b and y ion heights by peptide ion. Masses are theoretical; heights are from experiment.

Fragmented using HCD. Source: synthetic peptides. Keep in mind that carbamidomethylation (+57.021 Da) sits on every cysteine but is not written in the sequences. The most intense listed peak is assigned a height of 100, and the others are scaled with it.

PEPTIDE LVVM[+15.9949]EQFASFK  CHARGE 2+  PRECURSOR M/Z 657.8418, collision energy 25
147.113	4	y1
213.160	40	b2
294.181	5	y2
312.228	8	b3
381.213	12	y3
452.250	6	y4
459.264	4	b4
502.231	11	y8^2
551.766	100	y9^2
588.306	2	b5
599.319	9	y5
601.300	9	y10^2
716.365	2	b6
727.377	9	y6
856.420	27	y7
863.433	2	b7
934.470	3	b8
1003.455	36	y8
1021.502	1	b9
1102.524	56	y9
1201.592	4	y10

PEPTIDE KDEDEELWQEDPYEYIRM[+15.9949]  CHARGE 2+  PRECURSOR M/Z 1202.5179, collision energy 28
166.053	7	y1
244.129	4	b2
322.154	11	y2
373.172	8	b3
435.238	5	y3
488.199	17	b4
598.302	14	y4
617.241	9	b5
746.284	17	b6
859.368	38	b7
987.460	100	y7
1045.447	29	b8
1102.487	20	y8
1119.995	20	b17^2
1173.506	14	b9
1231.530	17	y9
1302.548	9	b10
1359.589	17	y10
1417.575	25	b11

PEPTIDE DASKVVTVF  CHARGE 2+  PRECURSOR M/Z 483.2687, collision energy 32
166.086	100	y1
187.071	8	b2
265.155	11	y2
274.103	3	b3
402.198	8	b4
501.267	21	b5
600.335	17	b6
701.383	24	b7
779.466	3	y7
800.451	6	b8

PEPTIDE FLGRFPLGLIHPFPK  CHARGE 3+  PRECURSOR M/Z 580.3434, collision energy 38
147.113	22	y1
237.645	1	b4^2
244.166	100	y2
244.647	1	y4^2
261.160	6	b2
311.179	6	b5^2
313.176	9	y5^2
359.705	6	b6^2
369.719	2	y6^2
391.234	14	y3
444.758	3	b8^2
474.282	14	b4
488.287	49	y4
501.300	4	b9^2
621.351	20	b5
625.346	8	y5
626.372	12	b11^2
674.898	8	b12^2
718.404	2	b6
738.430	5	y6
739.935	14	y13^2
748.432	3	b13^2
796.477	11	y14^2
831.488	4	b7
851.514	2	y7
888.509	29	b8
908.535	17	y8
1001.593	27	b9
1114.677	19	b10
1118.672	2	y10
1251.736	3	b11

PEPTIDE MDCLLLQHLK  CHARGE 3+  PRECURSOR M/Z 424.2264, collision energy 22
147.113	6	y1
247.075	11	b2
260.197	5	y2
263.161	1	y4^2
319.703	6	y5^2
376.245	4	y6^2
397.256	9	y3
407.105	8	b3
432.787	8	y7^2
506.241	1	b8^2
512.802	36	y8^2
520.189	9	b4
525.314	15	y4
570.316	100	y9^2
633.273	5	b5
638.398	20	y5
751.482	10	y6
864.567	4	y7

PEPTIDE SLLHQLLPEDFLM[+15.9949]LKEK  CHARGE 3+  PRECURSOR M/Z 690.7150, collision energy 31
147.113	13	y1
201.123	15	b2
276.155	10	y2
290.166	1	b5^2
346.708	4	b6^2
403.250	6	b7^2
404.250	10	y3
451.266	14	b4
451.777	4	b8^2
462.765	15	y7^2
517.334	14	y4
520.278	10	y8^2
573.811	5	b10^2
579.325	36	b5
584.800	4	y9^2
633.326	82	y10^2
647.346	7	b11^2
664.370	28	y5
689.868	7	y11^2
692.409	100	b6
746.410	1	y12^2
777.454	29	y6
805.493	95	b7
810.439	4	y13^2
878.969	11	y14^2
924.522	16	y7
935.511	4	y15^2
962.516	3	b16^2
1031.588	4	b9
1039.549	26	y8
1146.615	14	b10
1168.592	12	y9
1265.645	43	y10
1293.684	5	b11
1406.768	1	b12

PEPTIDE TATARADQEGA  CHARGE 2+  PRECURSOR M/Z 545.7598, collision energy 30
147.076	70	y2
173.092	81	b2
274.140	13	b3
276.119	15	y3
472.725	14	b9^2
501.278	9	b5
572.315	11	b6
687.342	29	b7
746.343	11	y7
815.401	69	b8
817.380	22	y8
918.428	100	y9
944.443	50	b9
989.465	9	y10

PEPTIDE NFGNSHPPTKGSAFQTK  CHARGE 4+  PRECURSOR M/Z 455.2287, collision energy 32
147.113	9	y1
248.160	12	y2
262.119	4	b2
262.147	1	y4^2
319.140	1	b3
341.182	1	y6^2
376.219	5	y3
387.880	22	y11^3
433.567	6	y12^3
433.740	6	y8^2
462.577	5	y13^3
484.264	4	y9^2
500.592	11	y14^3
519.599	19	y15^3
523.287	11	y4
532.790	28	y10^2
568.622	4	y16^3
581.317	100	y11^2
594.325	7	y5
649.846	5	y12^2
681.357	6	y6
693.362	4	y13^2
738.378	25	y7
750.384	2	y14^2
778.894	4	y15^2
866.473	4	y8
967.521	2	y9
1064.573	3	y10
1161.626	5	y11